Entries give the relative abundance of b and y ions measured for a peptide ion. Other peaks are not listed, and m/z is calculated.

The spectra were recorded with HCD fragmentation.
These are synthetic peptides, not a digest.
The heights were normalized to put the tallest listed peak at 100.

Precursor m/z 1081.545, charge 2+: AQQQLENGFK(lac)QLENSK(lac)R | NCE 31
175.119 88 y1
200.103 91 b2
328.162 49 b3
375.235 28 y2
456.220 49 b4
462.267 54 y3
569.304 52 b5
573.809 4 y8²⁺
576.310 80 y4
647.344 12 y9²⁺
698.347 26 b6
705.353 92 y5
812.390 6 b7
818.437 72 y6
869.411 14 b8
917.968 16 y14²⁺
946.495 100 y7
981.998 10 y15²⁺
994.490 1 b16²⁺
1046.027 4 y16²⁺
1146.611 79 y8
1293.680 14 y9
1350.701 55 y10
1457.738 14 b12
1464.744 75 y11
1586.781 10 b13
1593.787 47 y12
1706.871 17 y13
1834.929 2 y14

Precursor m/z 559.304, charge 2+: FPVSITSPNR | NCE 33
175.119 11 y1
245.128 26 b2
344.193 5 y6²⁺
344.197 5 b3
386.215 5 y3
431.229 5 b4
473.247 13 y4
485.769 15 y9²⁺
544.313 1 b5
574.294 38 y5
645.361 1 b6
687.378 17 y6
774.410 100 y7
829.445 1 b8
873.479 52 y8
970.532 9 y9

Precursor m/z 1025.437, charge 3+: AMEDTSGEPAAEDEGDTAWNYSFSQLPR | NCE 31
175.119 86 y1
272.172 100 y2
374.211 2 y6²⁺
385.256 46 y3
447.154 11 b4
499.259 6 y8²⁺
513.314 25 y4
548.202 13 b5
600.346 28 y5
635.234 20 b6
692.256 7 b7
747.415 29 y6
821.298 38 b8
834.447 58 y7
885.908 5 y15²⁺
989.388 4 b10
997.510 76 y8
1060.425 12 b11
1078.980 12 y19²⁺
1111.553 70 y9
1127.506 20 y20²⁺
1189.468 9 b12
1297.632 43 y10
1368.670 13 y11
1372.091 5 y25²⁺
1584.744 6 y13
1641.766 3 y14
1706.633 2 b17

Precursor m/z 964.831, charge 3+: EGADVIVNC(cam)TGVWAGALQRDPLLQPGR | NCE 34
175.119 100 y1
187.071 32 b2
258.108 52 b3
373.135 6 b4
457.252 27 y4
472.204 18 b5
570.336 6 y5
585.288 17 b6
684.356 20 b7
798.399 51 b8
1282.650 13 b24²⁺
1401.647 59 b13
1997.986 6 b19

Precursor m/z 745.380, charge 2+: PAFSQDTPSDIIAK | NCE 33
147.113 100 y1
169.097 88 b2
218.150 66 y2
316.166 25 b3
331.234 17 y3
646.283 22 b6
743.430 26 y7
1087.563 15 y10
1174.595 18 y11

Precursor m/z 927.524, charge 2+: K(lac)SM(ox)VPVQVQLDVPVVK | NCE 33
147.113 11 y1
246.181 13 y2
288.155 32 b2
345.250 2 y3
435.191 86 b3
442.302 63 y4
479.257 2 b8²⁺
534.259 21 b4
541.371 21 y5
631.312 1 b5
656.398 10 y6
660.898 6 y12²⁺
710.432 2 y13²⁺
730.380 2 b6
769.482 9 y7
858.439 4 b7
897.540 12 y8
996.609 13 y9
1085.566 2 b9
1124.667 10 y10
1223.736 3 y11
1320.789 100 y12
1419.857 5 y13
1566.892 2 y14

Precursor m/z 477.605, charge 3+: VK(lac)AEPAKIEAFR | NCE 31
300.192 49 b2
318.179 3 y5²⁺
322.187 7 y2
371.229 10 b3
382.227 11 y6²⁺
393.224 36 y3
417.745 3 y7²⁺
466.272 100 y8²⁺
500.271 21 b4
522.267 65 y4
530.793 2 y9²⁺
566.311 67 y10²⁺
597.324 2 b5
635.351 66 y5
666.370 54 y11²⁺
668.361 12 b6
763.446 15 y6
796.456 2 b7
834.483 7 y7
931.536 28 y8
1060.579 4 y9
1131.616 2 y10